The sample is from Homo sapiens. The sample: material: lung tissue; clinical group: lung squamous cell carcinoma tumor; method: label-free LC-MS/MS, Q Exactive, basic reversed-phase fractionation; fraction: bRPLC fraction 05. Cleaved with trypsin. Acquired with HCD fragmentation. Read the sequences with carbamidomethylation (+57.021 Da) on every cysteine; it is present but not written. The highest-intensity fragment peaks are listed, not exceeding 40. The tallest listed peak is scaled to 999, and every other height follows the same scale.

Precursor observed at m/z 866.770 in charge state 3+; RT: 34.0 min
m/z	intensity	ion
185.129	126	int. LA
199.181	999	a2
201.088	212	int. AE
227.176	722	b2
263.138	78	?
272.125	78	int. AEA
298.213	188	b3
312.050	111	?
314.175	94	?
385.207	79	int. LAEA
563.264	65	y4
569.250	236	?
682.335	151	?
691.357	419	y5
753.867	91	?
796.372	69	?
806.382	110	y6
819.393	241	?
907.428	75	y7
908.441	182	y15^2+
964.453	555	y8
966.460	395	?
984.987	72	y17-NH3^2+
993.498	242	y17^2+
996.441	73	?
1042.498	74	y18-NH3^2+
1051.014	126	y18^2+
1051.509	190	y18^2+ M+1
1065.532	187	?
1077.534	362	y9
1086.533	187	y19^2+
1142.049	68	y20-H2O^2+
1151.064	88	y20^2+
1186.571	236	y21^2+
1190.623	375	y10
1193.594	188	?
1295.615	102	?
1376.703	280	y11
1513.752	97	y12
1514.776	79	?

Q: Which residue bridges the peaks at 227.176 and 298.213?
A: The difference is 71.037, which corresponds to alanine (A), residue mass 71.037.

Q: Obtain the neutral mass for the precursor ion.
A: With 1.00728 as the proton mass, (m/z − 1.00728) × 3 = 2597.288 Da.

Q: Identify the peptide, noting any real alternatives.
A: ILAEADGLSTNHWLIGTDKCVER (high)

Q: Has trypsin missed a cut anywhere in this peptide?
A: 1; cleavage was missed after K19.

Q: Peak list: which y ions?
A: y4, y5, y6, y7, y8, y9, y10, y11, y12, y15, y17, y18, y19, y20 and y21.